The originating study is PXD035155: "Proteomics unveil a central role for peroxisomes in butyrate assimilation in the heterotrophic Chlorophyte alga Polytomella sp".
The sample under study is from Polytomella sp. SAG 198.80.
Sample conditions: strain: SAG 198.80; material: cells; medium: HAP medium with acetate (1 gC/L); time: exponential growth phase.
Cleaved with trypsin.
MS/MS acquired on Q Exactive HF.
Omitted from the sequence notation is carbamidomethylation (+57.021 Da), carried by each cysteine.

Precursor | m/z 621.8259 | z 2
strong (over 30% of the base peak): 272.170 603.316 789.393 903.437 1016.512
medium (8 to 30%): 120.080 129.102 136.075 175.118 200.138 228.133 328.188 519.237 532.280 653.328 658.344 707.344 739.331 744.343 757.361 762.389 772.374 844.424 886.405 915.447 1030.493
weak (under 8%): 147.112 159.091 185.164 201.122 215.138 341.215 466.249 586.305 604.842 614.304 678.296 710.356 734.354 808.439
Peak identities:
ion	m/z
y1 +R	175.118
y2 +P	272.170
y6	658.344
y7 +W	844.424
y8 +A	915.447
y9 +D	1030.493
b3 +VLD	328.188
a2	185.164
immonium W	159.091
Putative IDs: {"VLDAWSLADPR": "near certain"}
Molecular formula: C56H87N15O17
Precursor mass error: -2.6 ppm
Backbone bonds with an ion: 6 of 10
Observed mass: 1241.637 Da
Stretches of unproven order: V1-L2, S6-D9